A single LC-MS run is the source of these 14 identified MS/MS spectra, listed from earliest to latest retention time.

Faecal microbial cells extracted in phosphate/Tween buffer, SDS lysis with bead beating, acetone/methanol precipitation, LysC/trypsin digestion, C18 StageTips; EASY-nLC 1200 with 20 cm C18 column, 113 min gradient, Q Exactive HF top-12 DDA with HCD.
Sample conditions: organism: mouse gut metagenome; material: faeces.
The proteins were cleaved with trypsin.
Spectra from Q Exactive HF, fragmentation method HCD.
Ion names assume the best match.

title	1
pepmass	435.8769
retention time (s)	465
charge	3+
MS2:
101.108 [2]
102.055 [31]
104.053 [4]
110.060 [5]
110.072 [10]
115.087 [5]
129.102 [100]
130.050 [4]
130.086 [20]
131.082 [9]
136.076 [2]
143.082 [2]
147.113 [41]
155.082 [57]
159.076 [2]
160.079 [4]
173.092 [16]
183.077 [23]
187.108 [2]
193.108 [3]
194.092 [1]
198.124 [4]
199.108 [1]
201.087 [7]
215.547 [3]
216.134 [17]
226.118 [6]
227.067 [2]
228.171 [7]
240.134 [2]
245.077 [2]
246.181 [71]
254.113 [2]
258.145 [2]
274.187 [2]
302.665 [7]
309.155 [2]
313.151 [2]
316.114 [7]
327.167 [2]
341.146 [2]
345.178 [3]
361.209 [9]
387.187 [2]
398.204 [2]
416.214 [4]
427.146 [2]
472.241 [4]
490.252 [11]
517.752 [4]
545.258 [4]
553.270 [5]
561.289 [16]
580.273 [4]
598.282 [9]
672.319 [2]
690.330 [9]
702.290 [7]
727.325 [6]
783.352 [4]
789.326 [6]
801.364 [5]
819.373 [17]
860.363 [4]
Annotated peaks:
147.113 → y1 +K
490.252 → y4 +DDI
561.289 → y5 +A
690.330 → y6 +E
819.373 → y7 +E
517.752 → y9++ +SK
553.270 → y10++ +A
201.087 → b2 +EA
129.102 → y1-H2O
130.086 → y1-NH3
472.241 → y4-H2O
672.319 → y6-H2O
801.364 → y7-H2O
580.273 → y11-NH3++
183.077 → b2-H2O
254.113 → b3-H2O
341.146 → b4-H2O
598.282 → b6-H2O
727.325 → b7-H2O
102.055 → a1
173.092 → a2
316.114 → internal-EAD
327.167 → internal-SKE-H2O
345.178 → internal-SKE
387.187 → internal-KEE
416.214 → internal-ASKE
101.108 → immonium K
What it could be:
* EAASKEEADDIK: 0.99
Chemical formula: C53H88N14O24
Calculated monoisotopic mass: 1304.6096 Da

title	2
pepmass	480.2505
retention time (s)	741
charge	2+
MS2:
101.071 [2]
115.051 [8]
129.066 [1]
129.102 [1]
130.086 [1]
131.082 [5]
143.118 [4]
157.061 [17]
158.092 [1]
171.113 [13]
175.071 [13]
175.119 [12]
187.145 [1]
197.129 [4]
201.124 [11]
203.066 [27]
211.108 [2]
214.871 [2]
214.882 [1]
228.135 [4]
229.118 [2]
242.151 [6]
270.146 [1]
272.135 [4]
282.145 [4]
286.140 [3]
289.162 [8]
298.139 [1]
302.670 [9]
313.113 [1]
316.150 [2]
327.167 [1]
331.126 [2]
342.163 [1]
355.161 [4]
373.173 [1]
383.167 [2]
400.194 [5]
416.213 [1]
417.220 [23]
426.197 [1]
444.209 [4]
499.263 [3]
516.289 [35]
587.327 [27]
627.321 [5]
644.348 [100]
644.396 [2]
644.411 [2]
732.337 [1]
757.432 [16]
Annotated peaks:
175.119 → y1 +R
289.162 → y2 +N
417.220 → y3 +Q
516.289 → y4 +V
587.327 → y5 +A
644.348 → y6 +G
757.432 → y7 +L
203.066 → b2 +SD
316.150 → b3 +L
373.173 → b4 +G
444.209 → b5 +A
158.092 → y1-NH3
272.135 → y2-NH3
400.194 → y3-NH3
499.263 → y4-NH3
627.321 → y6-NH3
298.139 → b3-H2O
355.161 → b4-H2O
426.197 → b5-H2O
175.071 → a2
416.213 → a5
129.066 → internal-GA
143.118 → internal-LG-CO
171.113 → internal-LG
201.124 → internal-DL-CO
228.135 → internal-VQ
229.118 → internal-DL
242.151 → internal-LGA
286.140 → internal-DLG
101.071 → immonium Q
What it could be:
* SDLGAVQNR: 0.99
Chemical formula: C38H66N14O15
Calculated monoisotopic mass: 958.4832 Da

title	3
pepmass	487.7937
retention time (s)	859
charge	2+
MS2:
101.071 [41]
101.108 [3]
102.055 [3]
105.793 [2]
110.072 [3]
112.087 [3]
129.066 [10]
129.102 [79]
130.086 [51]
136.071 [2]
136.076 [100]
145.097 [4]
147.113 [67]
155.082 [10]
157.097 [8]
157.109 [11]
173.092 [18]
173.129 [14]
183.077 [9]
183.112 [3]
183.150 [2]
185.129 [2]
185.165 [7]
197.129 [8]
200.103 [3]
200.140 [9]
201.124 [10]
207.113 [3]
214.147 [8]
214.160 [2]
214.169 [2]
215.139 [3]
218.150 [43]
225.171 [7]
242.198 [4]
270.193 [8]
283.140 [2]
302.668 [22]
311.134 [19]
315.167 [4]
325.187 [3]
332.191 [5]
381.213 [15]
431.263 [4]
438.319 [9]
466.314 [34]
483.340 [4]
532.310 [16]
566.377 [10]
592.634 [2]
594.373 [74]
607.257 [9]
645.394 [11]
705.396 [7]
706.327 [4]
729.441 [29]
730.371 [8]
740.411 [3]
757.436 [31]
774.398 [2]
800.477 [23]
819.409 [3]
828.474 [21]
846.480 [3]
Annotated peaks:
147.113 → y1 +K
218.150 → y2 +A
381.213 → y3 +Y
705.396 → y6 +PVQ
270.193 → b2 +RL
466.314 → b4 +PV
594.373 → b5 +Q
757.436 → b6 +Y
828.474 → b7 +A
129.102 → y1-H2O
130.086 → y1-NH3
200.140 → y2-H2O
201.124 → y2-NH3
740.411 → b6-NH3
242.198 → a2
438.319 → a4
566.377 → a5
729.441 → a6
800.477 → a7
197.129 → internal-PV
325.187 → internal-PVQ
101.071 → immonium Q
101.108 → immonium K
112.087 → immonium R-NH3
136.076 → immonium Y
What it could be:
* RLPVQYAK: 0.98
Chemical formula: C45H75N13O11
Calculated monoisotopic mass: 973.5709 Da

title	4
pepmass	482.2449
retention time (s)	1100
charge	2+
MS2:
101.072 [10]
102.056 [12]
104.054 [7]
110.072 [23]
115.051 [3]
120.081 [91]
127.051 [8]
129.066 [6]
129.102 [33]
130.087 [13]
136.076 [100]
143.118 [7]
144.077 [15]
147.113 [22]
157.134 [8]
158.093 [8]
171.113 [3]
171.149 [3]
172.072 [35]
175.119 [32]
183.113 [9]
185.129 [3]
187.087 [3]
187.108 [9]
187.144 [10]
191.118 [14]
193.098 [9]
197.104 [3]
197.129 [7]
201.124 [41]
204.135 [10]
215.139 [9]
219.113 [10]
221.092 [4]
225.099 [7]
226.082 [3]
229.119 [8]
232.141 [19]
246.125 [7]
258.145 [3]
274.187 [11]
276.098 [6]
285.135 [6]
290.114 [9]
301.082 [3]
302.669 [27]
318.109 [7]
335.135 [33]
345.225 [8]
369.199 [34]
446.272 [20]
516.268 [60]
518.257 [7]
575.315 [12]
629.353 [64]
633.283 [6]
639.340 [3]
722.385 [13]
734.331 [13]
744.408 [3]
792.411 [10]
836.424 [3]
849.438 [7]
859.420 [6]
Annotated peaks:
175.119 → y1 +R
232.141 → y2 +G
369.199 → y3 +H
516.268 → y4 +F
629.353 → y5 +L
792.411 → y6 +Y
849.438 → y7 +G
172.072 → b2 +NG
335.135 → b3 +Y
158.093 → y1-NH3
318.109 → b3-NH3
144.077 → a2
193.098 → internal-GY-CO
221.092 → internal-GY
285.135 → internal-FH
110.072 → immonium H
120.081 → immonium F
136.076 → immonium Y
What it could be:
* NGYLFHGR: 0.99
Chemical formula: C44H62N14O11
Calculated monoisotopic mass: 962.4722 Da

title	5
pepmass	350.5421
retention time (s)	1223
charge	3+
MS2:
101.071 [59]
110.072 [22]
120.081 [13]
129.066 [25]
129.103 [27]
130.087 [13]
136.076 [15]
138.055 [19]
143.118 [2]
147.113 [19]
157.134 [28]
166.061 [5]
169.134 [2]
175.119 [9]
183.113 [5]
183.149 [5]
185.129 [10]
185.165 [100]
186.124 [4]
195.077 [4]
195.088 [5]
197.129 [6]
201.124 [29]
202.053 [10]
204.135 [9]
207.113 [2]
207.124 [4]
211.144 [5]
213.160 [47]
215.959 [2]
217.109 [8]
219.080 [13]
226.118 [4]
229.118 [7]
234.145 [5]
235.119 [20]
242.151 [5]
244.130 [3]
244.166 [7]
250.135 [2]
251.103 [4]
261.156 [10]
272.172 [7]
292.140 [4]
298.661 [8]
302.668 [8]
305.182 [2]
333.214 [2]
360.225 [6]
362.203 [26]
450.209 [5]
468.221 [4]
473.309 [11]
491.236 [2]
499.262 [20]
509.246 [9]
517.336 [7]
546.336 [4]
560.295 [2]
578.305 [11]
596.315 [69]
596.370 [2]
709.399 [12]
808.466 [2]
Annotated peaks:
147.113 → y1 +K
204.135 → y2 +G
305.182 → y3 +T
362.203 → y4 +G
499.262 → y5 +H
250.135 → y5++
596.315 → y6 +P
298.661 → y6++
709.399 → y7 +L
808.466 → y8 +V
129.066 → b2 +GA
242.151 → b3 +I
129.103 → y1-H2O
130.087 → y1-NH3
186.124 → y2-H2O
578.305 → y6-H2O
101.071 → a2
292.140 → internal-PHG
450.209 → internal-PHGTG
110.072 → immonium H
What it could be:
* GAIVLPHGTGK: 0.99
Chemical formula: C47H80N14O13
Calculated monoisotopic mass: 1048.6029 Da

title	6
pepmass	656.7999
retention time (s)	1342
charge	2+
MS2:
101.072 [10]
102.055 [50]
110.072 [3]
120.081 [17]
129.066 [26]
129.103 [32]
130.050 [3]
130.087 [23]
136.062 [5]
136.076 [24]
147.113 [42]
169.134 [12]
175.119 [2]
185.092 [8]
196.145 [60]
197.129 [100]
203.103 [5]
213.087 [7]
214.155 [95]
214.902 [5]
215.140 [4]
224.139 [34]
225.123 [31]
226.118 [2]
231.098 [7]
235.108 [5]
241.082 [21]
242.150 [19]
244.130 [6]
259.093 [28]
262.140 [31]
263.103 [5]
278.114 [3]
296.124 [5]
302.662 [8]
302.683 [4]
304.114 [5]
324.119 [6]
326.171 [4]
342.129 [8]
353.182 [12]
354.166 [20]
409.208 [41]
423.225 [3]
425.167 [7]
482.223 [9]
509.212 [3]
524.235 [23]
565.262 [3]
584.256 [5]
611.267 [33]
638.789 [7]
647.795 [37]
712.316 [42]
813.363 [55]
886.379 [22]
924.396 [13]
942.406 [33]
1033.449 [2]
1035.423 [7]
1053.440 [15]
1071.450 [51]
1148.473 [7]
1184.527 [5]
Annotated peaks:
147.113 → y1 +K
262.140 → y2 +D
409.208 → y3 +F
524.235 → y4 +D
611.267 → y5 +S
712.316 → y6 +T
813.363 → y7 +T
942.406 → y8 +E
1071.450 → y9 +E
1184.527 → y10 +I
242.150 → b2 +QI
129.103 → y1-H2O
130.087 → y1-NH3
244.130 → y2-H2O
924.396 → y8-H2O
1053.440 → y9-H2O
224.139 → b2-H2O
225.123 → b2-NH3
353.182 → b3-H2O
354.166 → b3-NH3
482.223 → b4-H2O
584.256 → b5-NH3
886.379 → b8-H2O
1033.449 → b9-H2O
1148.473 → b10-H2O
101.072 → a1
214.155 → a2
647.795 → precursor-H2O++
185.092 → internal-TT-H2O
203.103 → internal-TT
213.087 → internal-ET-H2O
231.098 → internal-ET
235.108 → internal-DF-CO
241.082 → internal-EE-H2O
259.093 → internal-EE
263.103 → internal-DF
304.114 → internal-TSD
102.055 → immonium E
120.081 → immonium F
What it could be:
* QIEETTSDFDK: 0.99
Chemical formula: C55H85N13O24
Calculated monoisotopic mass: 1311.5830 Da

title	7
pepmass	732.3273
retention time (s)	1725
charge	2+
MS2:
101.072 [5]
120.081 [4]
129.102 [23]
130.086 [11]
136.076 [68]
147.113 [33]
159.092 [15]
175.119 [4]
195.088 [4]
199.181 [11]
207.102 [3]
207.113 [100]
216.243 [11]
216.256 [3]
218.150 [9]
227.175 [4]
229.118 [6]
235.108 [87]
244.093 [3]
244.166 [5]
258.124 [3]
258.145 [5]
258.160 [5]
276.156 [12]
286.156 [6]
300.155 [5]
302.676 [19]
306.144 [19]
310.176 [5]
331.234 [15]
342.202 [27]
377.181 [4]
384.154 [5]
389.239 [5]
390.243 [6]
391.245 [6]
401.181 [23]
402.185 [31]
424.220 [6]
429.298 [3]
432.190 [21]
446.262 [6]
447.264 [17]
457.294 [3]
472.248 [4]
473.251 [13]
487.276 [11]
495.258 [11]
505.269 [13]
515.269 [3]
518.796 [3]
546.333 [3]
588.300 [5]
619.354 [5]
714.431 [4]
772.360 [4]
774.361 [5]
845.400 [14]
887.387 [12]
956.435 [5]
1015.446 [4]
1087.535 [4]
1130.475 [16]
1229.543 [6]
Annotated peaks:
147.113 → y1 +K
310.176 → y2 +Y
424.220 → y3 +N
495.258 → y4 +A
772.360 → y6 +NY
887.387 → y7 +D
1015.446 → y8 +Q
1130.475 → y9 +D
1229.543 → y10 +V
235.108 → b2 +AY
129.102 → y1-H2O
130.086 → y1-NH3
207.113 → a2
244.093 → internal-DQ
101.072 → immonium Q
136.076 → immonium Y
What it could be:
* AYVDQDNYANYK: 0.99
Chemical formula: C65H90N16O23
Calculated monoisotopic mass: 1462.6365 Da

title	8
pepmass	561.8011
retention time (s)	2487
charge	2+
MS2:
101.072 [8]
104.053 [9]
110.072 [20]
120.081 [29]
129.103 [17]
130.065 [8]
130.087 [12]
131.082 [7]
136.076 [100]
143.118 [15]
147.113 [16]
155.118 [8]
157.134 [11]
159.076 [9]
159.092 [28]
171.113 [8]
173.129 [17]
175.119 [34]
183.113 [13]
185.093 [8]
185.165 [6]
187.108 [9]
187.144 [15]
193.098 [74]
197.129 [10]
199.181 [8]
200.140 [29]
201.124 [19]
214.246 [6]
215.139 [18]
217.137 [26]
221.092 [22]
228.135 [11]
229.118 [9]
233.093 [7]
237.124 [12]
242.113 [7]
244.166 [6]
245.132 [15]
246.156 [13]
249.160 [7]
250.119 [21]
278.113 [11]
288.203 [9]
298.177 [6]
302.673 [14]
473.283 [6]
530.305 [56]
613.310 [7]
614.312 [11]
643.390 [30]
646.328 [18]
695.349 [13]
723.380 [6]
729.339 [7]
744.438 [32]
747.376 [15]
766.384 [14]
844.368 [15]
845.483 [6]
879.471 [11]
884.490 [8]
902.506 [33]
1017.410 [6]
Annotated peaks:
175.119 → y1 +R
288.203 → y2 +L
473.283 → y4 +NA
530.305 → y5 +G
643.390 → y6 +L
744.438 → y7 +T
845.483 → y8 +T
902.506 → y9 +G
221.092 → b2 +GY
278.113 → b3 +G
884.490 → y9-H2O
193.098 → a2
250.119 → a3
131.082 → internal-GT-CO
143.118 → internal-LG-CO
159.076 → internal-GT
171.113 → internal-LG
187.144 → internal-TL-CO
197.129 → internal-TL-H2O
215.139 → internal-TL
136.076 → immonium Y
What it could be:
* GYGTTLGNALR: 0.99
Chemical formula: C48H79N15O16
Calculated monoisotopic mass: 1121.5829 Da

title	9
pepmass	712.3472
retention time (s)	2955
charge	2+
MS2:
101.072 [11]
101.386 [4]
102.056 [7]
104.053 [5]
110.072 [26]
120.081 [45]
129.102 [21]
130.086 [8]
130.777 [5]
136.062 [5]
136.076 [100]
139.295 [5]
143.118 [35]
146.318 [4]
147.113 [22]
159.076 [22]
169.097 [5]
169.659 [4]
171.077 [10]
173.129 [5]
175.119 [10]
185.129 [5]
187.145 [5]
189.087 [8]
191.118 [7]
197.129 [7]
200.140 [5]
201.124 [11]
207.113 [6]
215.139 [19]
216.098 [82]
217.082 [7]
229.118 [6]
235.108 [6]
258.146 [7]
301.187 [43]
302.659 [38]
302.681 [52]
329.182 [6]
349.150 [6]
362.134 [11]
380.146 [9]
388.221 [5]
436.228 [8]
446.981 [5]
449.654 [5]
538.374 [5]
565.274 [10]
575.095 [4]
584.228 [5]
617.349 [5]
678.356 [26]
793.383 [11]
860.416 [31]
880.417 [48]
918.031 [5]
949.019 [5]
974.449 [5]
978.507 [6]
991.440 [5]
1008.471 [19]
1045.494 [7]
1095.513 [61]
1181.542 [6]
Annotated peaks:
175.119 → y1 +R
436.228 → y3 +NF
565.274 → y4 +E
678.356 → y5 +I
793.383 → y6 +D
880.417 → y7 +S
1008.471 → y8 +Q
1095.513 → y9 +S
159.076 → b2 +TG
216.098 → b3 +G
329.182 → b4 +I
991.440 → y8-NH3
301.187 → a4
258.146 → internal-GIS
101.072 → immonium Q
102.056 → immonium E
120.081 → immonium F
What it could be:
* TGGISQSDIENFR: 0.99
Chemical formula: C59H94N18O23
Calculated monoisotopic mass: 1422.6739 Da

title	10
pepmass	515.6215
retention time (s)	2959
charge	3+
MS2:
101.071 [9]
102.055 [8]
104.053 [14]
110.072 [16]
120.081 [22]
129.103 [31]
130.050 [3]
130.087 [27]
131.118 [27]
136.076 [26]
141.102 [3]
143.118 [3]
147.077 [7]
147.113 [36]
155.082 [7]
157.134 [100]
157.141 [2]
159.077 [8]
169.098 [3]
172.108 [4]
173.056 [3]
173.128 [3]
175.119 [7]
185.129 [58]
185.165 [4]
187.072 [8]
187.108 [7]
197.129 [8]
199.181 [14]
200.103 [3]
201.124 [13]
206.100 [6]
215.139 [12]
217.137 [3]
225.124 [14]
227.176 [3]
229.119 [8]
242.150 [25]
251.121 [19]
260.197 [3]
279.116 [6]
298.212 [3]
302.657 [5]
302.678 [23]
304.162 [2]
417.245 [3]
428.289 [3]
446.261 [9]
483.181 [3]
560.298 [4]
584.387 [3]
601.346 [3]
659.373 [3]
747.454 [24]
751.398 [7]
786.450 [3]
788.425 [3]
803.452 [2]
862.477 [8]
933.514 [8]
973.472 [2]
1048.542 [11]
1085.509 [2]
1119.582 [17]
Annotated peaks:
147.113 → y1 +K
260.197 → y2 +L
428.289 → y4 +PA
584.387 → y5 +R
747.454 → y6 +Y
862.477 → y7 +D
933.514 → y8 +A
1048.542 → y9 +D
1119.582 → y10 +A
560.298 → y10++
185.129 → b2 +AL
298.212 → b3 +L
129.103 → y1-H2O
130.087 → y1-NH3
157.134 → a2
141.102 → internal-PA-CO
159.077 → internal-AD-CO
169.098 → internal-PA
172.108 → internal-QA-CO
187.072 → internal-AD
199.181 → internal-LL-CO
200.103 → internal-QA
227.176 → internal-LL
242.150 → internal-LQ
101.071 → immonium Q
136.076 → immonium Y
What it could be:
* ALLQADADYRPALK: 0.99
Chemical formula: C69H113N19O21
Calculated monoisotopic mass: 1543.8358 Da

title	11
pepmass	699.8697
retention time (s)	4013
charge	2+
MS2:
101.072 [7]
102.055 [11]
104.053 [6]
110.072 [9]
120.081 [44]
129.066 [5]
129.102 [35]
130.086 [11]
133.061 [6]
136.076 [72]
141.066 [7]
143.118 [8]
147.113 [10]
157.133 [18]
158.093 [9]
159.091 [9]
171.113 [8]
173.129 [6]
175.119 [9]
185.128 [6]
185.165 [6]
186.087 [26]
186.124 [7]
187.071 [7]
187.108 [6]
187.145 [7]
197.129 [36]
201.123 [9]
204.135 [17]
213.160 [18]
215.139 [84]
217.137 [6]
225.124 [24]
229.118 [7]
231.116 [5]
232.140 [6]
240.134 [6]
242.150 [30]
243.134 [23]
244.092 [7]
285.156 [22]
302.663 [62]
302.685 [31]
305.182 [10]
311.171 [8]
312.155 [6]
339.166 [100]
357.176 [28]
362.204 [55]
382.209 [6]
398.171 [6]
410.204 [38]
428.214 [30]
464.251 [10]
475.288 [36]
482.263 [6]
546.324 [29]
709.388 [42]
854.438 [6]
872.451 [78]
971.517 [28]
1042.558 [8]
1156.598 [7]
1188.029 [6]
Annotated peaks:
147.113 → y1 +K
204.135 → y2 +G
305.182 → y3 +T
362.204 → y4 +G
475.288 → y5 +I
546.324 → y6 +A
709.388 → y7 +Y
872.451 → y8 +Y
971.517 → y9 +V
1042.558 → y10 +A
1156.598 → y11 +N
243.134 → b2 +EL
357.176 → b3 +N
428.214 → b4 +A
129.102 → y1-H2O
130.086 → y1-NH3
186.124 → y2-H2O
187.108 → y2-NH3
854.438 → y8-H2O
225.124 → b2-H2O
339.166 → b3-H2O
410.204 → b4-H2O
102.055 → a1
215.139 → a2
143.118 → internal-AV-CO
157.133 → internal-AI-CO
158.093 → internal-NA-CO
171.113 → internal-AV
185.128 → internal-AI
186.087 → internal-NA
242.150 → internal-AIG
285.156 → internal-NAV
398.171 → internal-YYA
136.076 → immonium Y
What it could be:
* ELNAVYYAIGTGK: 0.99
Chemical formula: C64H99N15O20
Calculated monoisotopic mass: 1397.7191 Da

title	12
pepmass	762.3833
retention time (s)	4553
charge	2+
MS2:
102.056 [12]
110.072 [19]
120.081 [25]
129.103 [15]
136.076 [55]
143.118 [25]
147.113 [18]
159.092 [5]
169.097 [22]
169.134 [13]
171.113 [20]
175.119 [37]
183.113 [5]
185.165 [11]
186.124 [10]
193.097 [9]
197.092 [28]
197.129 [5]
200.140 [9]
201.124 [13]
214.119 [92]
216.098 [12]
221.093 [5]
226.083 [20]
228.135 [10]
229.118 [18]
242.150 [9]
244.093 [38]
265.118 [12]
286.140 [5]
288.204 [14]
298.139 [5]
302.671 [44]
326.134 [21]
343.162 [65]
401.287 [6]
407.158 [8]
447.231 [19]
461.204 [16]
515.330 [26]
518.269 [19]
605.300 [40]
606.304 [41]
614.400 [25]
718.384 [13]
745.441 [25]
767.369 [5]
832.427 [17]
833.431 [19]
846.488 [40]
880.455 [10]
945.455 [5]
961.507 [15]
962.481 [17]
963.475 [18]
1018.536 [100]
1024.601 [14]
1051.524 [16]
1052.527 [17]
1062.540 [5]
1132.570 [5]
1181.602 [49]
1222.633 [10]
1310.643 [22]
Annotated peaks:
175.119 → y1 +R
288.204 → y2 +I
401.287 → y3 +L
515.330 → y4 +N
614.400 → y5 +V
745.441 → y6 +M
846.488 → y7 +T
961.507 → y8 +D
1018.536 → y9 +G
1181.602 → y10 +Y
1310.643 → y11 +E
214.119 → b2 +VN
343.162 → b3 +E
197.092 → b2-NH3
326.134 → b3-NH3
186.124 → a2
193.097 → internal-YG-CO
200.140 → internal-NL-CO
216.098 → internal-NE-CO
221.093 → internal-YG
226.083 → internal-NE-H2O
228.135 → internal-NL
244.093 → internal-NE
407.158 → internal-NEY
102.056 → immonium E
136.076 → immonium Y
What it could be:
* VNEYGDTMVNLIR: 0.99
Chemical formula: C65H106N18O22S
Calculated monoisotopic mass: 1522.7450 Da

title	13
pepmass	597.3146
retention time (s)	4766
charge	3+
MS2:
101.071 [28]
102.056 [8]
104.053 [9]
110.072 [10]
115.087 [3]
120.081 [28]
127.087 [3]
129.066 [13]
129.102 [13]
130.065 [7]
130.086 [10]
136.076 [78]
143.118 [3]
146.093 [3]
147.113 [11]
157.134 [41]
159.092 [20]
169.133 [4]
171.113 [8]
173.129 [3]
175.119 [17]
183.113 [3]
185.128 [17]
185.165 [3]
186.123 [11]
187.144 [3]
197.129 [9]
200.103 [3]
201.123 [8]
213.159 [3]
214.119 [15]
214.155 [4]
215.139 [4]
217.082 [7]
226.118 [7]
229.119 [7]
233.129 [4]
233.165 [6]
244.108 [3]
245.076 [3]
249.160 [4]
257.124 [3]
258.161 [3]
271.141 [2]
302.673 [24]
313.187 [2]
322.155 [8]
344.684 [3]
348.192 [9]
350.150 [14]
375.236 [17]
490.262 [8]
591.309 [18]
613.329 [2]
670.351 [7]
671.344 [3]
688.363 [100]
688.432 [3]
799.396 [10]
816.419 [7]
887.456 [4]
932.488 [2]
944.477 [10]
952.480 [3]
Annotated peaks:
175.119 → y1 +R
375.236 → y3 +TV
490.262 → y4 +D
591.309 → y5 +T
688.363 → y6 +P
344.684 → y6++
816.419 → y7 +Q
887.456 → y8 +A
944.477 → y9 +G
185.128 → b2 +AL
348.192 → b3 +Y
670.351 → y6-H2O
671.344 → y6-NH3
799.396 → y7-NH3
157.134 → a2
129.066 → internal-GA
173.129 → internal-TV-CO
183.113 → internal-TV-H2O
186.123 → internal-VN-CO
200.103 → internal-AQ
201.123 → internal-TV
214.119 → internal-VN
217.082 → internal-TD
226.118 → internal-QP
257.124 → internal-GAQ
271.141 → internal-NVG
313.187 → internal-VNV
322.155 → internal-YW-CO
350.150 → internal-YW
101.071 → immonium Q
136.076 → immonium Y
159.092 → immonium W
What it could be:
* ALYWVNVGAQPTDTVR: 0.99
Chemical formula: C81H124N22O24
Calculated monoisotopic mass: 1788.9159 Da

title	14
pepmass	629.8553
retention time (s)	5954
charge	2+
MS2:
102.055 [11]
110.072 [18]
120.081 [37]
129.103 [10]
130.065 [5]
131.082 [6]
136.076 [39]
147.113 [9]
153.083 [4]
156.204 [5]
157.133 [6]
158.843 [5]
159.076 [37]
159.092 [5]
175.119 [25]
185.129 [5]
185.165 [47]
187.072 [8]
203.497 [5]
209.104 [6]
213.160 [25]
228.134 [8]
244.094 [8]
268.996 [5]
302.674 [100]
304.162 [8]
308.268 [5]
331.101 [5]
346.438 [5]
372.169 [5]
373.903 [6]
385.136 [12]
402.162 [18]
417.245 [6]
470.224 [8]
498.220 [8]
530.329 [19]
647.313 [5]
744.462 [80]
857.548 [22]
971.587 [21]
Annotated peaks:
175.119 → y1 +R
304.162 → y2 +E
417.245 → y3 +I
530.329 → y4 +L
744.462 → y6 +LT
857.548 → y7 +L
971.587 → y8 +N
159.076 → b2 +TG
402.162 → b4 +EN
385.136 → b4-NH3
498.220 → b5-NH3
131.082 → a2
102.055 → immonium E
What it could be:
* TGENLLTLIER: 0.99
Chemical formula: C54H95N15O19
Calculated monoisotopic mass: 1257.6929 Da